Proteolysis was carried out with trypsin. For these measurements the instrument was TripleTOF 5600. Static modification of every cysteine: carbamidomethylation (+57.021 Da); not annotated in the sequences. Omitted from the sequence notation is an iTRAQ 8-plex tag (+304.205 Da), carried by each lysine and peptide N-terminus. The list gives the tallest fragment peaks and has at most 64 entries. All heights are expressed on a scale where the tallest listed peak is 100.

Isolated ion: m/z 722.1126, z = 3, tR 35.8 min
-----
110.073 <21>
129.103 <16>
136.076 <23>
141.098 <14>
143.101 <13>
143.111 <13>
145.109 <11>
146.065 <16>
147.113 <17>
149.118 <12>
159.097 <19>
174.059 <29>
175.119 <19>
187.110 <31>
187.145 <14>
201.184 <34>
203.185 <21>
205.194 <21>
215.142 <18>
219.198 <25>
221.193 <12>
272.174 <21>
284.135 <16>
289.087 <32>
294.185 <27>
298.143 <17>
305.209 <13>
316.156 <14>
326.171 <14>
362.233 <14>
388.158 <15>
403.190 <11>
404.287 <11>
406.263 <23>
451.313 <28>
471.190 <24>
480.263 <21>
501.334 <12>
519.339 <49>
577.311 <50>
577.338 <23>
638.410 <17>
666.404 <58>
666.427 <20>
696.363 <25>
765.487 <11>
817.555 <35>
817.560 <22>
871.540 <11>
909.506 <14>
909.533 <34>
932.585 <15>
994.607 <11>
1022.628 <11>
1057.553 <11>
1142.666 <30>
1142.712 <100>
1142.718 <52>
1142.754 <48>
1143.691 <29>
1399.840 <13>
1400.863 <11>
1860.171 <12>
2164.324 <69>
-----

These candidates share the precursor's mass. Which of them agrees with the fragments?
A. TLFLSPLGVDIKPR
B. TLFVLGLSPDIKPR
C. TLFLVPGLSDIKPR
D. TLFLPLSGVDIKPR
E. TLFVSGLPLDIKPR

E
Totals of matched b and y ions: 7 for A, 9 for B, 7 for C, 7 for D and 12 for E.

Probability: 0.99
Labelled peaks:
ion	m/z
y1	175.119
y2	272.174
internal PLD	326.171
b1	406.263
b2-18	501.334
b2	519.339
a3	638.410
b3	666.404
b4	765.487
y4	817.555
y13-17^2+	871.540
b6	909.533
y5	932.585
b7	1022.628
y7	1142.718
y10	1399.840
precursor	2164.324